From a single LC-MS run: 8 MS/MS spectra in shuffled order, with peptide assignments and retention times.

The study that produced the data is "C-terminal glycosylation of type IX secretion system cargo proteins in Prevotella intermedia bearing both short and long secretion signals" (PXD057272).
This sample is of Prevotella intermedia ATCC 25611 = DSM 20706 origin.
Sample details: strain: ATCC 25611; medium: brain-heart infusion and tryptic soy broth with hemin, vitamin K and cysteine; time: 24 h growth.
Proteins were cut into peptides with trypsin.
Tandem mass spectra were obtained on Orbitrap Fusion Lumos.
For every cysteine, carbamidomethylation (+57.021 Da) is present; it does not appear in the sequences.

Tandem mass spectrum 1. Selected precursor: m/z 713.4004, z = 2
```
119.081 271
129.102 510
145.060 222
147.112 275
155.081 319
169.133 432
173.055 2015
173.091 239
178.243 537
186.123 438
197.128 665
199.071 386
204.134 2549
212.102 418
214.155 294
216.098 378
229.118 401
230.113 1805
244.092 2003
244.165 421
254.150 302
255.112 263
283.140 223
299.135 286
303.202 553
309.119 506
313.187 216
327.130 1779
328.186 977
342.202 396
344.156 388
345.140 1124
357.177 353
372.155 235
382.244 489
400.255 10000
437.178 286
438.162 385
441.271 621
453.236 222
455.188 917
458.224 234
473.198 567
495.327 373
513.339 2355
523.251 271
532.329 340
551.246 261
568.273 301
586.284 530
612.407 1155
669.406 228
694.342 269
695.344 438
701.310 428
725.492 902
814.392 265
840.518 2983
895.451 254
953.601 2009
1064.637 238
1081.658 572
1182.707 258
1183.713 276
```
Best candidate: DGATQIDIVLPVGK
Conf.: 0.99
Explained peaks: y1 at 147.11, y2 at 204.13, y3 at 303.20, y4 at 400.26, y5 at 513.34, y6 at 612.41, y7 at 725.49, y8 at 840.52, y9 at 953.60, y10 at 1081.66, y11 at 1182.71, b2 at 173.06, b3 at 244.09, b4 at 345.14, b5 at 473.20, b6 at 586.28, b7 at 701.31, b8 at 814.39, y1-H2O at 129.10, y2-H2O at 186.12, y4-H2O at 382.24, y10-NH3 at 1064.64, y10-H2O++ at 532.33, b4-H2O at 327.13, b5-H2O at 455.19, b6-H2O at 568.27, b9-H2O at 895.45, a2 at 145.06, a3 at 216.10, internal-AT-H2O at 155.08, internal-PV-CO at 169.13, internal-AT at 173.09, internal-PV at 197.13, internal-TQ-H2O at 212.10, internal-ID at 229.12, internal-TQ at 230.11, internal-PVG at 254.15, internal-DIV at 328.19, internal-IDI at 342.20, internal-QID at 357.18, internal-IDIV at 441.27, internal-TQID at 458.22, y11 13C at 1183.71
Elution time: 47.7 minutes

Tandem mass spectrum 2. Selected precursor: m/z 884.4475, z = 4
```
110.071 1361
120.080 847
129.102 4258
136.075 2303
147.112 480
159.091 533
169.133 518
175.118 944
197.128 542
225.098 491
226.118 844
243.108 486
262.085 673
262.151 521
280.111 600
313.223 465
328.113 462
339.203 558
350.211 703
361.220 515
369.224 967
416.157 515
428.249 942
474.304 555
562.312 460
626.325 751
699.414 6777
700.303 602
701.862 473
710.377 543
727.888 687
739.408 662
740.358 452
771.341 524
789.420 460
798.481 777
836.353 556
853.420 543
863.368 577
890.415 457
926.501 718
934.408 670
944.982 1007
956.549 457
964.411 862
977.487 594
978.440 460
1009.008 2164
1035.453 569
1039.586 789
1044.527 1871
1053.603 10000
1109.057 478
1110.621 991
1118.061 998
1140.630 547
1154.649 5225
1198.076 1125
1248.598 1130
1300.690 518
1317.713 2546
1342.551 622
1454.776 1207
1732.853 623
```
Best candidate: KLADKNQQLTCFAGAGVYDHYTPSAVPQIVSR
Conf.: 0.99
Explained peaks: y1 at 175.12, y2 at 262.15, y3 at 361.22, y4 at 474.30, y6 at 699.41, y6++ at 350.21, y7 at 798.48, y9 at 956.55, y10 at 1053.60, y11 at 1154.65, y12 at 1317.71, y13 at 1454.78, y13++ at 727.89, y15 at 1732.85, y17++ at 944.98, y19++ at 1009.01, y20++ at 1044.53, y21++ at 1118.06, y22++ at 1198.08, y23++ at 1248.60, b3 at 313.22, b4 at 428.25, b8 at 926.50, b9 at 1039.59, b10 at 1140.63, y21-H2O++ at 1109.06, b10-NH3++ at 562.31, internal-VP-CO at 169.13, internal-VP at 197.13, internal-PQ at 226.12, internal-NQ at 243.11, internal-TC at 262.09, internal-PQI at 339.20, internal-YDH at 416.16, Imm-H at 110.07, Imm-F at 120.08, Imm-Y at 136.08
Elution time: 39.3 minutes

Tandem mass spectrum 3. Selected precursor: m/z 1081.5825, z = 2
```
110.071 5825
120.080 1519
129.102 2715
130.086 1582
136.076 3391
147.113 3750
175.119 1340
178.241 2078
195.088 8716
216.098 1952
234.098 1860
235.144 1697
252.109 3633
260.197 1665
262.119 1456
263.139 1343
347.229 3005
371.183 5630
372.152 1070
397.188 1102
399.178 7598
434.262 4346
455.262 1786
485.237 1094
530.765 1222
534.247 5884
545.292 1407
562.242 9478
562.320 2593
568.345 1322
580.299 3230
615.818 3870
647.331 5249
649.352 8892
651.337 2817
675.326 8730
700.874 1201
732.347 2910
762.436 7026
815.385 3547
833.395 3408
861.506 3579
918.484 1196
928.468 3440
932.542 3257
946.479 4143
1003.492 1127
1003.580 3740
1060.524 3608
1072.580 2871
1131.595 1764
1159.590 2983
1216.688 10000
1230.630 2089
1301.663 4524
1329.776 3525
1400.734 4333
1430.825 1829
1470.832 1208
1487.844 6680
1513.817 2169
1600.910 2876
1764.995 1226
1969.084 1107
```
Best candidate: HGGFYLGTIGGVAAVLSQSSIK
Conf.: 0.98
Explained peaks: y1 at 147.11, y2 at 260.20, y3 at 347.23, y4 at 434.26, y5 at 562.32, y6 at 649.35, y7 at 762.44, y8 at 861.51, y9 at 932.54, y10 at 1003.58, y13 at 1216.69, y14 at 1329.78, y15 at 1430.83, y16 at 1487.84, b2 at 195.09, b3 at 252.11, b4 at 399.18, b5 at 562.24, b6 at 675.33, b7 at 732.35, b8 at 833.40, b9 at 946.48, b10 at 1003.49, b11 at 1060.52, b11++ at 530.77, b12 at 1159.59, b12++ at 580.30, b13 at 1230.63, b13++ at 615.82, b14 at 1301.66, b14++ at 651.34, b15 at 1400.73, b15++ at 700.87, b16 at 1513.82, y1-H2O at 129.10, y1-NH3 at 130.09, y5-NH3 at 545.29, b3-H2O at 234.10, b8-H2O at 815.39, b9-H2O at 928.47, a4 at 371.18, a5 at 534.25, a6 at 647.33, a9 at 918.48, a12 at 1131.60, p-H2O++ at 1072.58, internal-SQ at 216.10, internal-GGF at 262.12, Imm-H at 110.07, Imm-F at 120.08, Imm-Y at 136.08
Elution time: 50.7 minutes

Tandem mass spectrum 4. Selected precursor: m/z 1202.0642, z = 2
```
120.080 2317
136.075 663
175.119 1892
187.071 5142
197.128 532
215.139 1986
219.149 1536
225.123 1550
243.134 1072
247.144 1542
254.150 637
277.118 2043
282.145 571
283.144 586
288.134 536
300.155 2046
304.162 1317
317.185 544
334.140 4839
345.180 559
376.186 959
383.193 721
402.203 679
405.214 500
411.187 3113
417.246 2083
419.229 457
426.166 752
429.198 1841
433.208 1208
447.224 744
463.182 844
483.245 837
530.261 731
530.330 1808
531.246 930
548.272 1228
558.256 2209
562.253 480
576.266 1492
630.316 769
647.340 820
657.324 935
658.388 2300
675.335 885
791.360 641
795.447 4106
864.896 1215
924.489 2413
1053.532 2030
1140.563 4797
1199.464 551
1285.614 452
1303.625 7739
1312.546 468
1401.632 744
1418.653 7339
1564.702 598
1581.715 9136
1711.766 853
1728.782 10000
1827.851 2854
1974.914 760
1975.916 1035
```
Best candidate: ELGEFVFYDYSEEHQIIER
Conf.: 0.99
Explained peaks: y1 at 175.12, y2 at 304.16, y3 at 417.25, y4 at 530.33, y5 at 658.39, y6 at 795.45, y7 at 924.49, y8 at 1053.53, y9 at 1140.56, y10 at 1303.63, y11 at 1418.65, y12 at 1581.72, y12++ at 791.36, y13 at 1728.78, y13++ at 864.90, y14 at 1827.85, y15 at 1974.91, b2 at 243.13, b3 at 300.16, b4 at 429.20, b5 at 576.27, b6 at 675.34, y10-H2O at 1285.61, y11-NH3 at 1401.63, y12-NH3 at 1564.70, y13-NH3 at 1711.77, b2-H2O at 225.12, b3-H2O at 282.15, b4-H2O at 411.19, b5-H2O at 558.26, b6-H2O at 657.32, a2 at 215.14, a5 at 548.27, a6 at 647.34, internal-GE at 187.07, internal-FV-CO at 219.15, internal-FV at 247.14, internal-EF at 277.12, internal-GEF at 334.14, internal-EFV at 376.19, internal-FYD at 426.17, internal-GEFV at 433.21, internal-LGEF at 447.22, Imm-F at 120.08, Imm-Y at 136.08, y15 13C at 1975.92
Elution time: 47.1 minutes

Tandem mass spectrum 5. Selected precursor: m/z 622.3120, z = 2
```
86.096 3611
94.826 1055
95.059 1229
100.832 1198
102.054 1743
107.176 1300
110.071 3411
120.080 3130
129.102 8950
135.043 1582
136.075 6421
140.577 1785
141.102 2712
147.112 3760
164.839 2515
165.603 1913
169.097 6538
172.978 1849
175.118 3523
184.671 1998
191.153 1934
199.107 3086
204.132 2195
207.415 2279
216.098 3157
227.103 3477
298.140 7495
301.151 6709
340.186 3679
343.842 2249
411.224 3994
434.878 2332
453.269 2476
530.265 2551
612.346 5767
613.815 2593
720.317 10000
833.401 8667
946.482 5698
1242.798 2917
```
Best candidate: APELLGTDQDGK
Conf.: 0.99
Explained peaks: y1 at 147.11, y2 at 204.13, y7 at 720.32, y8 at 833.40, y9 at 946.48, b2 at 169.10, b3 at 298.14, b4 at 411.22, y1-H2O at 129.10, y3-H2O at 301.15, a2 at 141.10, internal-PE-CO at 199.11, internal-PE at 227.10, internal-PEL at 340.19, internal-PELL at 453.27, Imm-L/I at 86.10, Imm-E at 102.05
Elution time: 28.9 minutes

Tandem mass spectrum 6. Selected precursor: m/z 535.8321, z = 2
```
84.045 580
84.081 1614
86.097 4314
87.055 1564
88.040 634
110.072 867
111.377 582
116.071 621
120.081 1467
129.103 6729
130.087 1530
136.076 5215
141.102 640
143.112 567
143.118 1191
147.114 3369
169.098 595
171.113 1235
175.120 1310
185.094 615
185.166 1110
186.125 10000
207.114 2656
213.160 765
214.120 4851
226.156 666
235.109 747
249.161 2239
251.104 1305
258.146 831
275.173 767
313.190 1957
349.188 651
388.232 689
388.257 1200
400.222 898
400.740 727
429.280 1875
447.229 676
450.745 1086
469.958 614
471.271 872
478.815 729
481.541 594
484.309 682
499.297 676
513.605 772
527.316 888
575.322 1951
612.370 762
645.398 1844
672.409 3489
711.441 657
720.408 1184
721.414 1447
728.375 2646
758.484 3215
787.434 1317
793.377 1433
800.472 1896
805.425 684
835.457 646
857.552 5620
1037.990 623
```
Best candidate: NVVIKEIQK
Conf.: 0.99
Explained peaks: y1 at 147.11, y2 at 275.17, y3 at 388.26, y5 at 645.40, y6 at 758.48, y7 at 857.55, y7++ at 429.28, y8++ at 478.82, b2 at 214.12, b3 at 313.19, y1-H2O at 129.10, y1-NH3 at 130.09, y2-NH3 at 258.15, a1 at 87.06, a2 at 186.13, internal-VI-CO at 185.17, internal-VI at 213.16, Imm-E-H2O at 84.05, Imm-K-NH3 at 84.08, Imm-L/I at 86.10
Probable co-eluting peptide: VGKDPLLSSR, charge 2, m/z 536.31; its peaks: y1 at 175.12, y3 at 349.19, b4 at 400.22, y6 at 672.41, y7 at 787.43
Elution time: 24.5 minutes

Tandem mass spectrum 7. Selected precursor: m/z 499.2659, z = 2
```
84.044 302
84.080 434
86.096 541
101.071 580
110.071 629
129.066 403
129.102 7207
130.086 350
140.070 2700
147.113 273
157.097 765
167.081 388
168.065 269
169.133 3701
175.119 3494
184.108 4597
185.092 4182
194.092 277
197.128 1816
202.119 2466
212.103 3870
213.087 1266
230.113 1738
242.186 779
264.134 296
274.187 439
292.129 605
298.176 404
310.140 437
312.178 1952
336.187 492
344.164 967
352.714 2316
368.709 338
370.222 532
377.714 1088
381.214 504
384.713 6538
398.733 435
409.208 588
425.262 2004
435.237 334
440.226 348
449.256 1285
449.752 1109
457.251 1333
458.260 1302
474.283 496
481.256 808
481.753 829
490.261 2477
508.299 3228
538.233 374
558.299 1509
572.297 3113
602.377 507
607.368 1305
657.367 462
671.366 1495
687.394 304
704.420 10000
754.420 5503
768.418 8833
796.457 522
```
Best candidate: QTPVM(+15.99)IHR
Conf.: 0.99
Explained peaks: y1 at 175.12, y2 at 312.18, y3 at 425.26, y4 at 572.30, y5 at 671.37, y5++ at 336.19, y6 at 768.42, y6++ at 384.71, y7++ at 435.24, b2 at 230.11, y4-CH4SO at 508.30, y5-CH4SO at 607.37, y6-CH4SO at 704.42, y6-CH4SO++ at 352.71, b2-H2O at 212.10, b2-NH3 at 213.09, b3-NH3 at 310.14, b4-NH3 at 409.21, a1 at 101.07, a2 at 202.12, p-H2O++ at 490.26, internal-TPV at 298.18, internal-PVM(+15.99) at 344.16, Imm-Q-NH3 at 84.04, Imm-L/I at 86.10, Imm-H at 110.07
Probable co-eluting peptide: LKPVTPGQR, charge 2, m/z 498.30; its peaks: b2 at 242.19, y4 at 457.25, y5 at 558.30, y6 at 657.37, y7 at 754.42
Elution time: 20.9 minutes

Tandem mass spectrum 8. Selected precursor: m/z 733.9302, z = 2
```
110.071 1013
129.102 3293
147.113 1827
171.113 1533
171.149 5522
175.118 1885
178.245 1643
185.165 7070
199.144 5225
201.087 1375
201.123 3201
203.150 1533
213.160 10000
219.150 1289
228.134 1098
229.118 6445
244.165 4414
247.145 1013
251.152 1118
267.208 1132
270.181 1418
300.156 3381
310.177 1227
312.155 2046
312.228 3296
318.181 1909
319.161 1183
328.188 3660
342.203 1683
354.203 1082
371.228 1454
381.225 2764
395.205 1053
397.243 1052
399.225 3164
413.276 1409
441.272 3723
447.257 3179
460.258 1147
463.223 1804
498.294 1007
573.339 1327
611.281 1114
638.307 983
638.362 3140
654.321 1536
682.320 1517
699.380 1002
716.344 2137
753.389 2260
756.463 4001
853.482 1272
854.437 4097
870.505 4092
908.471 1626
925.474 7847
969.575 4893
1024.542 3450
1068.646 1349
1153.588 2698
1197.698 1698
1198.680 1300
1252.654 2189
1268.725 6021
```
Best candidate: VVAEVVNPLVKGDK
Conf.: 0.99
Explained peaks: y1 at 147.11, y3 at 319.16, y4 at 447.26, y7 at 756.46, y8 at 870.51, y9 at 969.58, y10 at 1068.65, y12 at 1268.73, b2 at 199.14, b3 at 270.18, b4 at 399.23, b5 at 498.29, y1-H2O at 129.10, y8-NH3 at 853.48, a2 at 171.15, a4 at 371.23, internal-VAE at 300.16, internal-EVV-H2O at 310.18, internal-EVV at 328.19
Probable co-eluting peptide: LVVEVATDGSIHPK, charge 2, m/z 732.90; its peaks: b2 at 213.16, y2 at 244.17, b3 at 312.23, y3 at 381.23, b4 at 441.27, y6 at 638.36, y7 at 753.39, y8 at 854.44, y9 at 925.47, y10 at 1024.54, y11 at 1153.59, y12 at 1252.65
Elution time: 32.5 minutes